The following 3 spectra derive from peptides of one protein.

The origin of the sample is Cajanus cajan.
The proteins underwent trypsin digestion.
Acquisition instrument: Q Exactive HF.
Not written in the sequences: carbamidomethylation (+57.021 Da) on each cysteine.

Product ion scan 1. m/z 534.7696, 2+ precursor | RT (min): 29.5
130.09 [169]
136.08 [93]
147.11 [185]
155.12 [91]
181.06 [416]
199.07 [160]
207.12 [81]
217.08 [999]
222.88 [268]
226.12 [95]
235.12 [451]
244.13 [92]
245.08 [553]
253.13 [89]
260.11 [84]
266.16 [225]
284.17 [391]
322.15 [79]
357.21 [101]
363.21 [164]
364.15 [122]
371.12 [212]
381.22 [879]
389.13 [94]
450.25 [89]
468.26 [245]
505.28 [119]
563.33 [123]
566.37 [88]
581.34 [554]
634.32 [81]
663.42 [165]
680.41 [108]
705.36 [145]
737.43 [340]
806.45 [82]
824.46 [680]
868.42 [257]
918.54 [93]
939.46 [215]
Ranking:
* DESGVLSPHK, very strong, 99%
Peak assignments:
  217.08 a2
  381.22 y3
  824.46 y8
  581.34 y5
  245.08 b2
  235.12 int(PH)
  284.17 y2
  737.43 y7
  468.26 y4
  266.16 y2-H2O
  371.12 b4-H2O
  147.11 y1
  130.09 y1-NH3
  363.21 y3-H2O
  563.33 y5-H2O
  680.41 y6
  357.21 int(SGVL)
  226.12 int(SGV-H2O)
  389.13 b4
  244.13 int(SGV)
  450.25 y4-H2O
  806.45 y8-H2O
  207.12 int(PH-CO)
  322.15 int(SPH)

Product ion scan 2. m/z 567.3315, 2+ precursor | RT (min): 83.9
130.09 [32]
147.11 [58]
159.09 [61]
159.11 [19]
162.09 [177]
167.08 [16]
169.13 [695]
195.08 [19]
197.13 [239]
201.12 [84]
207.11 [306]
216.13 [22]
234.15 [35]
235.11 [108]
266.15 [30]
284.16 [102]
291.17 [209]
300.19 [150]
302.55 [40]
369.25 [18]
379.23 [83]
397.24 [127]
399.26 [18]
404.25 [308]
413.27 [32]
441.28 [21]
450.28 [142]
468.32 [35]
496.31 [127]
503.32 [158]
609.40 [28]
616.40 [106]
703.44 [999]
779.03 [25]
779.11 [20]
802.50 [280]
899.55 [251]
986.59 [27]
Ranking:
* FSPVSLVIGSK, very strong, 99%
Peak assignments:
  703.44 y7
  169.13 int(PV-CO)
  404.25 y4
  207.11 a2
  802.50 y8
  899.55 y9
  197.13 int(PV)
  291.17 y3
  503.32 y5
  300.19 y6-NH3²⁺
  450.28 y9²⁺
  496.31 int(PVSLV)
  397.24 int(PVSL)
  235.11 b2
  616.40 y6
  284.16 int(SPV)
  201.12 int(SL)
  147.11 y1
  234.15 y2
  130.09 y1-NH3
  413.27 int(SLVI)
  266.15 int(SPV-H2O)
  609.40 int(PVSLVI)
  986.59 y10
  216.13 y2-H2O
  441.28 y9-H2O²⁺
  399.26 int(VSLV)

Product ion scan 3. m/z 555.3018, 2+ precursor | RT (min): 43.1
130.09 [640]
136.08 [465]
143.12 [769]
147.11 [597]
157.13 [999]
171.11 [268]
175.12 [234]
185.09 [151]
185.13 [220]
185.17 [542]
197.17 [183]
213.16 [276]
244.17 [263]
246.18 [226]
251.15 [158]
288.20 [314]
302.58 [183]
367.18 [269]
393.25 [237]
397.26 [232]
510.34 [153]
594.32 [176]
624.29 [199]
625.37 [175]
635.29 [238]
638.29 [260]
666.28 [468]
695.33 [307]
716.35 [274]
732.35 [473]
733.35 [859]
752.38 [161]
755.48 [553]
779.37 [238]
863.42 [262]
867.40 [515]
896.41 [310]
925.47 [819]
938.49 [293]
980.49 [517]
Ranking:
* ALGNEDLHIK, very strong, 99%
Peak assignments:
  157.13 a2
  925.47 y8
  130.09 y1-NH3
  147.11 y1
  695.33 b7-H2O
  397.26 y3
  185.13 b2
  625.37 y5
  510.34 y4

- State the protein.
  Cinnamyl alcohol dehydrogenase 1 (KK1_017659, A0A151T7W0).

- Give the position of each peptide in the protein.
  DESGVLSPHK (17-26), ALGNEDLHIK (31-40), FSPVSLVIGSK (283-293).

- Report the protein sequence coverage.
  31 of its 355 residues (9%).